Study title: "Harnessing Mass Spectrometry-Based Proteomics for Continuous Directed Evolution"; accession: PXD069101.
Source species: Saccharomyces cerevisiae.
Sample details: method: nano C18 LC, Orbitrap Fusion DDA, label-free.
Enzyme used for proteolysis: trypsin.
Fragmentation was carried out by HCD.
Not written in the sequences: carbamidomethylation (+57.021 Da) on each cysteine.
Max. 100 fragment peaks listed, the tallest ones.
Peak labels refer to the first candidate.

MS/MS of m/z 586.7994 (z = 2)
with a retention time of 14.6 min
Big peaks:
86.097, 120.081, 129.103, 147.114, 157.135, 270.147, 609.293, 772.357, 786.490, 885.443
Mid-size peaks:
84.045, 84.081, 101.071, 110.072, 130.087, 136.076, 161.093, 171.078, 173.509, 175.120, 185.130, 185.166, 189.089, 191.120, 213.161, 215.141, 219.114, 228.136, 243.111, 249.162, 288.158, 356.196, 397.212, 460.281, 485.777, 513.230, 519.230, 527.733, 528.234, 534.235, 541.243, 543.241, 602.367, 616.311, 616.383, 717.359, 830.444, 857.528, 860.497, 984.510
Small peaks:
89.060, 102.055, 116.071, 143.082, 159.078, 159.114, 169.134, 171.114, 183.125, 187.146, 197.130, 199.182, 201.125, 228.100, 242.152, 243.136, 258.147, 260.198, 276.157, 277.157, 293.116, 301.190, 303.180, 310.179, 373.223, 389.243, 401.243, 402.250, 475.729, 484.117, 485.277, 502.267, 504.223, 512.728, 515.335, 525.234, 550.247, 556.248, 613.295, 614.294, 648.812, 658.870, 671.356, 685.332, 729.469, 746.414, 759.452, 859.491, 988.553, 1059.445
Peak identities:
* 147.114 = y1
* 310.179 = y2
* 397.212 = y3
* 609.293 = y5
* 772.357 = y6
* 885.443 = y7
* 984.510 = y8
* 189.089 = b2
* 288.158 = b3
* 401.243 = b4
* 129.103 = y1-H2O
* 130.087 = y1-NH3
* 171.078 = b2-H2O
* 270.147 = b3-H2O
* 161.093 = a2
* 84.081 = imm K-NH3
* 86.097 = imm L/I
* 136.076 = imm Y
Peptide candidates:
* TSVLYPDSYK	0.99
Mods: none | Chemical formula: C54H81N11O18 | Precursor error: +6.9 ppm | Share of listed intensity explained: 36% | Bond coverage: 7 of 9 | Protein: Alpha-mannosidase (AMS1, P22855) | Residues the ladder does not order: T1-S2, P6-D7